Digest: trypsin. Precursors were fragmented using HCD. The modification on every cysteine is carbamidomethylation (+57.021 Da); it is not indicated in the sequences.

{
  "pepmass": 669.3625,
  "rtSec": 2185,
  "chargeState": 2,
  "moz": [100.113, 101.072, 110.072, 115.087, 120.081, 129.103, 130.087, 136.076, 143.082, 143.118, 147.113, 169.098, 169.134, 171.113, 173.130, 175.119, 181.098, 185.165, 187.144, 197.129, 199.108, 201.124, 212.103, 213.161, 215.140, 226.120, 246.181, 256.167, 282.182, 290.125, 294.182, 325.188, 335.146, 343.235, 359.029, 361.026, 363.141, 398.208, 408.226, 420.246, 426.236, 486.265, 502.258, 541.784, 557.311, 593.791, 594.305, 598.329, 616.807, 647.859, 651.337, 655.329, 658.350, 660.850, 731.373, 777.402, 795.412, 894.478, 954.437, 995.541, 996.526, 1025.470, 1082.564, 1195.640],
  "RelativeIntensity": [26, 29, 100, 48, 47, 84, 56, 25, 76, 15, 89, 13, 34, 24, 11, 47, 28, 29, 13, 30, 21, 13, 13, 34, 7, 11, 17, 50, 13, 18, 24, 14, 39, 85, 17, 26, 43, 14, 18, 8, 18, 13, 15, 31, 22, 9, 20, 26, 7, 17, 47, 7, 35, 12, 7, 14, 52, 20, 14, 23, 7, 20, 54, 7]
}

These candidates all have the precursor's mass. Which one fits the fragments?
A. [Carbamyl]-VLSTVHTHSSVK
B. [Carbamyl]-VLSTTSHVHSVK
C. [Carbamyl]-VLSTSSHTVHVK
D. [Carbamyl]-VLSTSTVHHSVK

A
Count of matched b and y ions: 15 for A, 10 for B, 10 for C and 10 for D.

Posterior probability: 0.99
Peak identities: immonium H 110.072 | a1 115.087 | y1-H2O 129.103 | y1-NH3 130.087 | b1 143.082 | y1 147.113 | int. LS-CO 173.130 | int. LS 201.124 | y2 246.181 | b2 256.167 | b3-H2O 325.188 | y7++ 398.208 | y4 420.246 | b4-H2O 426.236 | y10++ 541.784 | y5 557.311 | y11++ 598.329 | y6 658.350 | p-NH3++ 660.850 | y7-H2O 777.402 | y7 795.412 | y8 894.478 | y9 995.541 | y10 1082.564 | y11 1195.640